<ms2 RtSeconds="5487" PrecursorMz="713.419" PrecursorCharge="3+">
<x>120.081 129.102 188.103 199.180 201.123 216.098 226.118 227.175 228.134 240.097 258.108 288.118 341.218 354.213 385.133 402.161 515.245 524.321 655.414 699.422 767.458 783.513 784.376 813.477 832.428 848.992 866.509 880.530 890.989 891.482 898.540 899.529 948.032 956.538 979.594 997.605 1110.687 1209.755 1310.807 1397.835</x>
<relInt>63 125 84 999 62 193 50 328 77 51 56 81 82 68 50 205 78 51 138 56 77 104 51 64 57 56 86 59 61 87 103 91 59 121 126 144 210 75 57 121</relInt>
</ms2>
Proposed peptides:
1) IINTADISTVIVDKPQKAVL, very high
Mods: none; Monoisotopic mass: 2137.2358 Da; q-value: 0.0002; Protein: Long-chain-fatty-acid--CoA ligase 6 (ACSL6, Q9UKU0); Taxon: Homo sapiens; Stretches of unproven order: D6-I7, P15-L20
Fragment annotation: 188.103 is internal NT-CO; 199.180 is a2; 201.123 is internal IS; 216.098 is internal NT; 226.118 is internal PQ; 227.175 is b2; 228.134 is internal IN; 288.118 is internal TAD; 341.218 is b3; 354.213 is internal KPQ; 402.161 is internal NTAD; 524.321 is internal PQKAV; 655.414 is y6; 699.422 is y13^2+; 783.513 is y7; 813.477 is y15^2+; 848.992 is y16^2+; 880.530 is y8-H2O; 898.540 is y8; 948.032 is y18-NH3^2+; 956.538 is y18^2+; 979.594 is y9-H2O; 997.605 is y9; 1110.687 is y10; 1209.755 is y11; 1310.807 is y12; 1397.835 is y13

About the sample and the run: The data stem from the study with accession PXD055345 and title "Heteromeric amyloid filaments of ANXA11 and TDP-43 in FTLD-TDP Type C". Source organism: Homo sapiens. Experimental condition: material: prefrontal cortex, sarkosyl-insoluble filament extract; clinical group: FTLD-TDP type C; extract: sarkosyl-insoluble, chymotrypsin digest; fraction: 1. Digest: chymotrypsin. Precursors were fragmented using HCD; instrument: Q Exactive Plus.